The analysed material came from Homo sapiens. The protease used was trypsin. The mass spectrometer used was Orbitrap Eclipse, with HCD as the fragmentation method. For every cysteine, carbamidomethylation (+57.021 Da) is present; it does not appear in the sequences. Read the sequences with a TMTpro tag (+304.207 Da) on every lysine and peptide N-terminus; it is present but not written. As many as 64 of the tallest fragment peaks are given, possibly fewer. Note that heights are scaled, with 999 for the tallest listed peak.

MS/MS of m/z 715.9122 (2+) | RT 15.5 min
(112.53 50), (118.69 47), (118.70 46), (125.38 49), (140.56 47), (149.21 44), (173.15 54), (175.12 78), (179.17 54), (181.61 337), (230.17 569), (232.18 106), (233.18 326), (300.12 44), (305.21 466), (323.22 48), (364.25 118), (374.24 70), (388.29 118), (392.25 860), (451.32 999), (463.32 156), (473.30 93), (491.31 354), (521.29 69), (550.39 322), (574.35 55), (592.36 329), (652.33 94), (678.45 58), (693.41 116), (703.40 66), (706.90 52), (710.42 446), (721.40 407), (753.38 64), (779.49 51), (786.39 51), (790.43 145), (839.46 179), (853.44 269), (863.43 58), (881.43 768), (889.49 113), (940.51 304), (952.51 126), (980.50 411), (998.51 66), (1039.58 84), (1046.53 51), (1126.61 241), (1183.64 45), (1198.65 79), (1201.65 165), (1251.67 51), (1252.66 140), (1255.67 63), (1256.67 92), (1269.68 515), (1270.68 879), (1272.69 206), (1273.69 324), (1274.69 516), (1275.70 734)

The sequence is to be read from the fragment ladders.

Neutral mass 1429.810 Da (precursor m/z 715.9122, 2+).

y-ion series, C-terminus onward, starting at 19.018 (water plus a proton):
y1 451.32: +432.30 = K(+304.21)
y2 550.39: +99.07 = V
y3 678.45: +128.06 = Q
y4 779.49: +101.04 = T
y6 1039.58: +260.09 = possibly E + M (order not shown)
Step from the last y ion to MH+: 391.24 = S with the terminal +304.21

b series, read from the N-terminus, starting from a proton (1.007):
b1 392.25: +391.24 = S with the terminal +304.21
b2 521.29: +129.04 = E
b3 652.33: +131.04 = M
b4 753.38: +101.05 = T
b5 881.43: +128.05 = Q
b6 980.50: +99.07 = V
From the last b ion to the whole peptide (MH+ - H2O): 432.31 = K(+304.21)

matched_peptide = SEMTQVK; calculated_mass = 1429.810 Da.

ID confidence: 99%
Peak identities: 451.32 (y1), 550.39 (y2), 678.45 (y3), 779.49 (y4), 1039.58 (y6), 392.25 (b1), 521.29 (b2), 652.33 (b3), 753.38 (b4), 881.43 (b5), 980.50 (b6), 863.43 (b5-H2O), 364.25 (a1), 853.44 (a5), 952.51 (a6), 706.90 (precursor-H2O++), 305.21 (intact tag)